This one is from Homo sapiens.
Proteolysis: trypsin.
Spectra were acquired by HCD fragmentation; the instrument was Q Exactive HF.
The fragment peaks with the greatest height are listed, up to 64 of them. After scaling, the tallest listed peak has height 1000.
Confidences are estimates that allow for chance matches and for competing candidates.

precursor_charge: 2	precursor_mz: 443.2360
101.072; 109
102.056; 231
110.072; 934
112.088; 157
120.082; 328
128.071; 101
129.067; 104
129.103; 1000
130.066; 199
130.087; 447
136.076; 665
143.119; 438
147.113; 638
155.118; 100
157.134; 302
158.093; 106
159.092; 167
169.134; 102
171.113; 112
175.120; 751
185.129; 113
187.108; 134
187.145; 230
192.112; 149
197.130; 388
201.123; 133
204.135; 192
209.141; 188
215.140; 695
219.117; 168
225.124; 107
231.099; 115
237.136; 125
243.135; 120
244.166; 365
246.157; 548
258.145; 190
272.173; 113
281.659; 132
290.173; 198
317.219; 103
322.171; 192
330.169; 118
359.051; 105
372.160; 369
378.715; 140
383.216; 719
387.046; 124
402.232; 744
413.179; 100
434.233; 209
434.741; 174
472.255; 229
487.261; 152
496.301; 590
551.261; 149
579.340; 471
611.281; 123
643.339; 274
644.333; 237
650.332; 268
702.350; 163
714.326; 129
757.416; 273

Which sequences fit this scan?
ELM(+15.99)LHAR
Match confidence: 99%
Other candidates: none

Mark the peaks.
102.06	a1+
110.07	imm(H)
112.09	imm(R-NH3)
158.09	y1-NH3+
175.12	y1+
215.14	a2+
225.12	b2-H2O+
243.14	b2+
246.16	y2+
290.17	y5-CH4SO++
322.17	y5++
372.16	b3-H2O+
378.72	y6++
383.22	y3+
434.23	prec-H2O++
496.30	y4+
579.34	y5-CH4SO+
643.34	y5+